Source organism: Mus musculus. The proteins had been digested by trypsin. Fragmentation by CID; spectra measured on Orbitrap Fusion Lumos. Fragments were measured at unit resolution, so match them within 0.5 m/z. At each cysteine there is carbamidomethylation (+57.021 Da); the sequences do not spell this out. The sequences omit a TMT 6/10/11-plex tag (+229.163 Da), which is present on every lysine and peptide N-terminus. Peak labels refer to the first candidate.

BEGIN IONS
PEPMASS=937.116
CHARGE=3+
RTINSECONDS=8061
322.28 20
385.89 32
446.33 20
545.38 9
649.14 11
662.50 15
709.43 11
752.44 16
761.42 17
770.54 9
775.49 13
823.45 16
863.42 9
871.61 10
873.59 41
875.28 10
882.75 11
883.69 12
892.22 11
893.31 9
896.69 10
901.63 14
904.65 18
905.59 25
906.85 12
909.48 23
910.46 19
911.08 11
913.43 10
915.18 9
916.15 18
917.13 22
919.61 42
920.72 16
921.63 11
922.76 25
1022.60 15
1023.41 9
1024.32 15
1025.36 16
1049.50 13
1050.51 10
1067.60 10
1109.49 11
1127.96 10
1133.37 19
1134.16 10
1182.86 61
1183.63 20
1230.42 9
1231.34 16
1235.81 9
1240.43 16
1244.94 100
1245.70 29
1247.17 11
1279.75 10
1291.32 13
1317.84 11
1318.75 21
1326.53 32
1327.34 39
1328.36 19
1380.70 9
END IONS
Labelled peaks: 322.28 [y2] | 385.89 [y5++] | 446.33 [b2] | 545.38 [b3] | 649.14 [y11++] | 752.44 [y5-H2O] | 761.42 [b5] | 770.54 [y5] | 1022.60 [y8-NH3] | 1023.41 [y8-NH3 isotope] | 1025.36 [y17++] | 1049.50 [b7] | 1050.51 [b7 isotope] | 1109.49 [y9-NH3] | 1133.37 [y19++] | 1182.86 [y20++] | 1235.81 [b20-H2O++] | 1240.43 [y21++] | 1244.94 [b20++]
What it could be:
#1 TDVSECQYTVTGLSPGDRYEFR: 90%
Modifications: only the fixed ones | Explained intensity: 36% | Bonds covered: 8 of 21 | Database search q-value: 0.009 | Protein match: Titin (Ttn, A2ASS6) | Protein positions: 29695-29716 | Organism: Mus musculus | Measured neutral mass: 2808.326 Da | Stretches of unproven order: S4-E5, C6-Q7, Y8-T11, G12-D17, R18-E20, F21-R22